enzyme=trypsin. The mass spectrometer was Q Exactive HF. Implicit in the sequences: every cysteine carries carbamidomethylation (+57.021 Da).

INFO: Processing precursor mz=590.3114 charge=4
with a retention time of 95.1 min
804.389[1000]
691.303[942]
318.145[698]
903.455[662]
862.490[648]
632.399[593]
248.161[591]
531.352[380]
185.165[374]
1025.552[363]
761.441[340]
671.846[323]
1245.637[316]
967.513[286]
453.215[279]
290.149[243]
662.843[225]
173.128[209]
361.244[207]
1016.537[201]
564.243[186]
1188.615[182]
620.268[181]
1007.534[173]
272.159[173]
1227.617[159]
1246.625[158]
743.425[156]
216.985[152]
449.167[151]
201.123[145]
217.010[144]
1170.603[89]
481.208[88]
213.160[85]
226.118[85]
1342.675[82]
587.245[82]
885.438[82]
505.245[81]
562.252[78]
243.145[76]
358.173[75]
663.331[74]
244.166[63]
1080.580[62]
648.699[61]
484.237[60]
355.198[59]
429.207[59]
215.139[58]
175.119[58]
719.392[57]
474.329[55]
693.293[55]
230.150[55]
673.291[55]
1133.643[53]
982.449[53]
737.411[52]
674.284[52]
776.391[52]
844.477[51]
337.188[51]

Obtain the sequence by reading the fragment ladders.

From precursor m/z 590.3114 and charge 4+, the neutral mass comes to 2357.216 Da.

y series from the C-terminal end, starting value H2O + H+ (19.018):
y2 248.161: +229.143 = a gap consistent with K + T
y3 361.244: +113.083 = L/I
y4 474.329: +113.085 = L/I
y5 531.352: +57.023 = G
y6 632.399: +101.047 = T
y7 761.441: +129.042 = E
y8 862.490: +101.049 = T
y9 1025.552: +163.062 = Y
y10 1188.615: +163.063 = Y
y11 1245.637: +57.022 = G
y12 1342.675: +97.038 = P
Subtracting the last y ion from MH+: 1015.55 = an unassigned stretch

The b series goes from the N-terminus, and its starting value is a proton (1.007):
b2 243.145: +242.138 = a gap consistent with E + L/I, or K + N
b3 358.173: +115.028 = D
b4 505.245: +147.072 = F
b5 620.268: +115.023 = D
b6 691.303: +71.035 = A
b7 804.389: +113.086 = L/I
b8 903.455: +99.066 = V
b9 1016.537: +113.082 = L/I
b11 1170.603: +154.066 = a gap consistent with G + P

These steps get as far as [242.138]DFDALVLPGYYTETGLL[229.143], leaving the gaps open. Leu and Ile weigh the same, so both are written L.

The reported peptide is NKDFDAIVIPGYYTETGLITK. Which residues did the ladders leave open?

- NK: calculated 242.138, observed 242.138
- TK: calculated 229.143, observed 229.143
Peptide mass: 2357.215 Da (calculated).

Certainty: 99%
Identified fragments: 185.165 internal-IV-CO; 213.160 internal-IV; 215.139 internal-IT; 226.118 b2-NH3; 230.150 y2-H2O; 243.145 b2; 248.161 y2; 272.159 internal-TGL; 318.145 internal-PGY; 358.173 b3; 361.244 y3; 449.167 internal-DFDA; 474.329 y4; 481.208 internal-PGYY; 505.245 b4; 531.352 y5; 620.268 b5; 632.399 y6; 662.843 y12-H2O^2; 663.331 y12-NH3^2; 671.846 y12^2; 673.291 b6-H2O; 674.284 b6-NH3; 691.303 b6; 719.392 y13-H2O^2; 743.425 y7-H2O; 761.441 y7; 776.391 a7; 804.389 b7; 844.477 y8-H2O; 862.490 y8; 885.438 b8-H2O; 903.455 b8; 1007.534 y9-H2O; 1016.537 b9; 1025.552 y9; 1170.603 b11; 1188.615 y10; 1227.617 y11-H2O; 1245.637 y11; 1342.675 y12